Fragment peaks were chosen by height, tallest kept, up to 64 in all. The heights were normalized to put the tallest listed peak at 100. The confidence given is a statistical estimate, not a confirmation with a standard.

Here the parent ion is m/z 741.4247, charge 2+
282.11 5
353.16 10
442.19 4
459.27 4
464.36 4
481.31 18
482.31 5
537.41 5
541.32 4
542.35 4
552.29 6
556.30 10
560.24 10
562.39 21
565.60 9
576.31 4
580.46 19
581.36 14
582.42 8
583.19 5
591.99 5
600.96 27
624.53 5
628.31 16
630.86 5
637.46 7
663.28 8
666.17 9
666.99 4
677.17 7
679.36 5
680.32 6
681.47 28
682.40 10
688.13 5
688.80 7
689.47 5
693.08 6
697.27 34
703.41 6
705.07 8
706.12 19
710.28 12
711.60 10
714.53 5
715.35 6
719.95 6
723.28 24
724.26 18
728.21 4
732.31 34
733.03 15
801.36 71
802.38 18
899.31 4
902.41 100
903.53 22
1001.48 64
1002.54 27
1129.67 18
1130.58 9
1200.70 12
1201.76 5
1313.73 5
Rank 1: APIAKVTGPSTGAVGR - firm
PTMs: none | Molecular formula: C64H112N20O20 | Precursor mass error: -0.9 ppm | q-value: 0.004 | Precursor neutral mass: 1480.835 Da
Peak assignments:
282.11	b3
353.16	b4
442.19	y5-NH3
459.27	y5
464.36	b5-NH3
481.31	b5
482.31	b5 isotope
542.35	y6-H2O
552.29	a6
560.24	y6
562.39	b6-H2O
565.60	y12++
580.46	b6
600.96	y13++
663.28	b7-H2O
681.47	b7
682.40	b7 isotope
706.12	y15++
732.31	prec-H2O++
801.36	y9
802.38	y9 isotope
902.41	y10
903.53	y10 isotope
1001.48	y11
1002.54	y11 isotope
1129.67	y12
1130.58	y12 isotope
1200.70	y13
1201.76	y13 isotope
1313.73	y14

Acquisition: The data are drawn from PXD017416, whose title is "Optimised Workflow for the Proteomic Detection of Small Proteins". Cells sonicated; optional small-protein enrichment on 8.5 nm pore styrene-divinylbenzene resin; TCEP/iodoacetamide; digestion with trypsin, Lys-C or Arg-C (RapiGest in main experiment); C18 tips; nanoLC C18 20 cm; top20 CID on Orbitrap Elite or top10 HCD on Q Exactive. Recorded for this sample: organism: Bacillus subtilis; strain: 168 trp+; material: cells; extract: Arg-C digest; method: LTQ Orbitrap Elite, CID. Protein digestion was performed with trypsin. The data were collected using CID fragmentation. Fragments were measured at unit resolution, so match them within 0.5 m/z.